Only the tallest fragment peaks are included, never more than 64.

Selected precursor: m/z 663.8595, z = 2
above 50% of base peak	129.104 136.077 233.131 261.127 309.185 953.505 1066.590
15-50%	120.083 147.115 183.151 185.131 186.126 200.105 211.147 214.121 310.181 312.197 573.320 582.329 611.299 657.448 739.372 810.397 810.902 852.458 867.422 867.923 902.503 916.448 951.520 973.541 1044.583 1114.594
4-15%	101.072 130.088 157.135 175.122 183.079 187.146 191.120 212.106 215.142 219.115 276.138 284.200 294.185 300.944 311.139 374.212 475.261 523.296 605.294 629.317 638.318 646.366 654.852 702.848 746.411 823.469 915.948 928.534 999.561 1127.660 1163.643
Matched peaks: y1 147.115; y2 310.181; y4 523.296; y5 638.318; y6 739.372; y7 852.458; y8 953.505; y9 1066.590; y10 1163.643; y10^2 582.329; b2 261.127; b3 374.212; b4 475.261; y1-H2O 129.104; y1-NH3 130.088; y10-H2O^2 573.320; a2 233.131; precursor-H2O^2 654.852; internal PL-CO 183.151; internal NV-CO 186.126; internal LT-CO 187.146; internal PL 211.147; internal NV 214.121; internal LT 215.142; internal PLT-H2O 294.185; internal PLT 312.197; imm. Y 136.077
Likeliest peptide: YPLTLTDNVYK
Estimated probability: 0.99
Next best: nothing close
Elemental formula: C62H95N13O19
Error: +13.4 ppm
Bonds covered: 9 of 10
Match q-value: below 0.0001
Source protein: Thiamine diphosphokinase (KII88_03850, A0AB35FZ28)
Protein's organism: Leuconostoc gelidum
Neutral mass: 1325.704 Da
Residues whose order the peaks leave open: N8-V9
Likely interfering peptide: AIVAAGVEEVTIR (2+), giving y1 175.122; b2 185.131; b3 284.200; y6 746.411; y8 902.503; y9 973.541; y10 1044.583

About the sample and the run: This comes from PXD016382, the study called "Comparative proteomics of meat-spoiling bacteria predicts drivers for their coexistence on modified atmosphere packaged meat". Conditions of this sample: material: bacterial cells; medium: meat simulation medium; time: exponential growth phase. Protein cleavage by trypsin. These are HCD spectra acquired on Q Exactive HF-X.